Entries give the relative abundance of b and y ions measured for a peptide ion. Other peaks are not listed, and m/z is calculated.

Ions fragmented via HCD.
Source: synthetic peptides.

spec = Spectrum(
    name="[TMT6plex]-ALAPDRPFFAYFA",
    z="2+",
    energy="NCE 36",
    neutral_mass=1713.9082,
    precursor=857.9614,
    masses=[237.12, 301.21, 414.29, 427.26, 485.33, 622.85, 658.37, 697.41, 739.90, 813.44, 1018.51, 1230.59, 1301.63, 1315.74, 1414.72],
    heights=[490, 960, 1000, 260, 1000, 240, 470, 440, 690, 460, 590, 600, 510, 160, 320],
    assignment=["y2", "b1", "b2", "b6^2+", "b3", "b9^2+", "b10^2+", "b5", "b11^2+", "b12^2+", "y8", "y10", "y11", "b10", "y12"]
)

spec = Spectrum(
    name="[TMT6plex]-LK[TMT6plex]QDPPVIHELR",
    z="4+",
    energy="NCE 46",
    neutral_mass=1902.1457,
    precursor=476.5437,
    masses=[175.12, 277.66, 288.20, 334.20, 343.25, 350.76, 414.79, 417.25, 472.30, 520.83, 554.30, 569.36, 667.39, 700.51, 766.46, 863.51, 943.60],
    heights=[160, 80, 200, 10, 80, 290, 150, 90, 1000, 100, 160, 10, 100, 10, 30, 50, 20],
    assignment=["y1", "y4^2+", "y2", "y5^2+", "b1", "b2^2+", "b3^2+", "y3", "b4^2+", "b5^2+", "y4", "b6^2+", "y5", "b2", "y6", "y7", "b4"]
)

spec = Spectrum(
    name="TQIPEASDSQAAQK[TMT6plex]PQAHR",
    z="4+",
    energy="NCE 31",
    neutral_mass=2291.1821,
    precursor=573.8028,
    masses=[175.12, 230.11, 304.67, 343.20, 483.30, 547.33, 569.29, 582.84, 608.33, 618.36, 640.33, 650.67, 682.39, 688.37, 725.91, 783.42, 826.94, 862.46, 926.98, 975.50],
    heights=[91, 909, 30, 182, 91, 121, 91, 303, 242, 394, 61, 1000, 121, 182, 212, 121, 182, 424, 273, 61],
    assignment=["y1", "b2", "y5^2+", "b3", "y6^2+", "y7^2+", "b5", "y8^2+", "y5", "y9^2+", "b6", "y16^3+", "y10^2+", "y17^3+", "y11^2+", "y12^2+", "y13^2+", "y14^2+", "y15^2+", "y16^2+"]
)

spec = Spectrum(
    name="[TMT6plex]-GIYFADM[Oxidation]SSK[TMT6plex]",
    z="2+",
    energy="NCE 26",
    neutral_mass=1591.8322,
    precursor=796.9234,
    masses=[287.19, 376.28, 400.28, 463.31, 550.34, 563.34, 697.38, 710.41, 781.44, 812.40, 883.44, 896.47, 1030.51, 1043.51, 1193.57, 1217.57, 1306.66],
    heights=[280, 420, 590, 250, 310, 520, 480, 390, 240, 130, 140, 1000, 230, 90, 300, 70, 70],
    assignment=["b1", "y1", "b2", "y2", "y3", "b3", "y4", "b4", "b5", "y5", "y6", "b6", "y7", "b7", "y8", "b9", "y9"]
)

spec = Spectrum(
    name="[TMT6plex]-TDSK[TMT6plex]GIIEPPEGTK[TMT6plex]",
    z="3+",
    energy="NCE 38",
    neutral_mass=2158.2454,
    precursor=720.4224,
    masses=[331.22, 376.28, 380.72, 429.25, 445.77, 446.24, 474.28, 477.32, 530.82, 533.28, 534.34, 550.31, 587.37, 651.89, 663.39, 700.41, 760.44, 813.46, 857.49, 890.53, 915.02, 947.56, 986.54, 1060.64, 1099.62, 1173.72, 1269.73, 1302.77],
    heights=[100, 340, 380, 860, 100, 430, 490, 110, 1000, 50, 600, 30, 560, 870, 240, 200, 590, 40, 960, 40, 10, 100, 70, 120, 50, 70, 20, 110],
    assignment=["b1", "y1", "y5^2+", "y6^2+", "b4^2+", "b2", "b5^2+", "y2", "b6^2+", "b3", "y3", "y8^2+", "b7^2+", "b8^2+", "y4", "b9^2+", "y5", "b11^2+", "y6", "b4", "y13^2+", "b5", "y7", "b6", "y8", "b7", "y10", "b8"]
)

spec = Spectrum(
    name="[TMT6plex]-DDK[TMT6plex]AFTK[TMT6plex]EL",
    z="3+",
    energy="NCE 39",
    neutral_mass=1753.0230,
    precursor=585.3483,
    masses=[132.10, 345.20, 409.24, 444.76, 460.22, 518.30, 568.82, 618.40, 647.91, 705.42, 719.45, 817.48, 866.52, 888.52, 937.56, 1035.59],
    heights=[31, 609, 219, 250, 1000, 281, 156, 203, 531, 266, 312, 47, 172, 47, 156, 47],
    assignment=["y1", "b1", "b3^2+", "b4^2+", "b2", "b5^2+", "b6^2+", "y3", "y7^2+", "y8^2+", "y4", "b3", "y5", "b4", "y6", "b5"]
)

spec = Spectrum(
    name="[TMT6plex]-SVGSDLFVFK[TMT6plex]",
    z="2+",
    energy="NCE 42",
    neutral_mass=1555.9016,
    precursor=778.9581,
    masses=[317.20, 376.28, 416.27, 473.29, 523.34, 560.32, 622.41, 675.35, 769.48, 788.44, 882.57, 935.50, 997.59, 1034.57, 1084.62, 1141.65, 1181.64, 1240.71],
    heights=[650, 480, 220, 120, 450, 80, 200, 1000, 110, 370, 110, 290, 20, 90, 20, 40, 20, 20],
    assignment=["b1", "y1", "b2", "b3", "y2", "b4", "y3", "b5", "y4", "b6", "y5", "b7", "y6", "b8", "y7", "y8", "b9", "y9"]
)

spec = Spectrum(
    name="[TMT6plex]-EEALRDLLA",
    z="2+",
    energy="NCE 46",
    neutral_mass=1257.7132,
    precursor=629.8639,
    masses=[203.14, 359.21, 414.74, 472.26, 488.26, 528.80, 559.29, 587.35, 672.38, 700.44, 900.51],
    heights=[60, 300, 80, 350, 640, 60, 1000, 70, 490, 120, 140],
    assignment=["y2", "b1", "b5^2+", "b6^2+", "b2", "b7^2+", "b3", "y5", "b4", "y6", "y8"]
)

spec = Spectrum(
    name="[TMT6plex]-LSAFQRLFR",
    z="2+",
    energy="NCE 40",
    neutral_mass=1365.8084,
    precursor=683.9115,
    masses=[175.12, 322.19, 343.25, 430.29, 435.27, 466.78, 469.27, 501.32, 512.79, 523.32, 591.37, 596.86, 648.39, 719.43, 776.45, 866.50, 932.55, 937.54, 1024.57, 1045.64],
    heights=[1000, 196, 722, 464, 247, 474, 31, 784, 41, 93, 52, 206, 763, 31, 423, 52, 155, 62, 237, 31],
    assignment=["y1", "y2", "b1", "b2", "y3", "b6^2+", "y7^2+", "b3", "y8^2+", "b7^2+", "y4", "b8^2+", "b4", "y5", "b5", "y6", "b6", "y7", "y8", "b7"]
)

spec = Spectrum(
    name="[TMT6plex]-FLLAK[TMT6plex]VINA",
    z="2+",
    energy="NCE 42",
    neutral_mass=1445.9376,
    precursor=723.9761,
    masses=[204.10, 377.24, 490.32, 516.35, 565.89, 603.41, 622.43, 674.44, 679.45, 773.51, 844.55, 957.63, 1031.70, 1070.71],
    heights=[50, 1000, 850, 950, 540, 640, 200, 490, 120, 140, 180, 100, 30, 80],
    assignment=["y2", "b1", "b2", "b5^2+", "b6^2+", "b3", "b7^2+", "b4", "b8^2+", "y5", "y6", "y7", "b5", "y8"]
)

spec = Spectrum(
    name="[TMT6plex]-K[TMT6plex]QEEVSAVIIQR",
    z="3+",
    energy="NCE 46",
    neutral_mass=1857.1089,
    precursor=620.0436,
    masses=[175.12, 294.22, 303.18, 358.25, 416.26, 422.77, 487.29, 529.35, 536.82, 580.34, 587.43, 615.86, 628.41, 665.39, 699.45, 715.49, 786.48, 844.53, 885.55, 973.57, 1014.59, 1072.64, 1143.64, 1159.67, 1230.71, 1271.70, 1329.78],
    heights=[640, 100, 120, 110, 140, 330, 740, 120, 410, 1000, 70, 600, 90, 120, 100, 20, 210, 40, 140, 70, 110, 40, 70, 50, 60, 50, 20],
    assignment=["y1", "b1^2+", "y2", "b2^2+", "y3", "b3^2+", "b4^2+", "y4", "b5^2+", "b6^2+", "b1", "b7^2+", "y5", "b8^2+", "y6", "b2", "y7", "b3", "y8", "b4", "y9", "b5", "y10", "b6", "b7", "y11", "b8"]
)

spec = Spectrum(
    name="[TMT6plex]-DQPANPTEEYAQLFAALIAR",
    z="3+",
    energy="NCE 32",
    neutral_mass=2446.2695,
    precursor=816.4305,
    masses=[175.12, 246.16, 359.24, 472.32, 473.26, 543.36, 614.40, 641.35, 755.39, 761.47, 874.55, 953.49, 1002.61, 1073.65, 1082.53, 1211.57, 1236.71, 1365.75],
    heights=[60, 110, 130, 110, 210, 200, 240, 270, 1000, 760, 330, 110, 330, 410, 150, 340, 160, 70],
    assignment=["y1", "y2", "y3", "y4", "b2", "y5", "y6", "b4", "b5", "y7", "y8", "b7", "y9", "y10", "b8", "b9", "y11", "y12"]
)

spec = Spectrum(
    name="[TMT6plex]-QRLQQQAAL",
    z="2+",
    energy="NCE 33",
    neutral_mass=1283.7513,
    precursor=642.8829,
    masses=[132.10, 203.14, 274.18, 358.23, 378.24, 402.23, 442.27, 506.30, 514.33, 541.82, 577.34, 627.41, 755.47, 883.53, 927.54, 1011.59, 1082.63, 1153.66],
    heights=[80, 110, 20, 40, 80, 30, 150, 610, 50, 1000, 990, 40, 70, 60, 30, 60, 40, 10],
    assignment=["y1", "y2", "y3", "b1", "b4^2+", "y4", "b5^2+", "b6^2+", "b2", "b7^2+", "b8^2+", "b3", "b4", "b5", "y8", "b6", "b7", "b8"]
)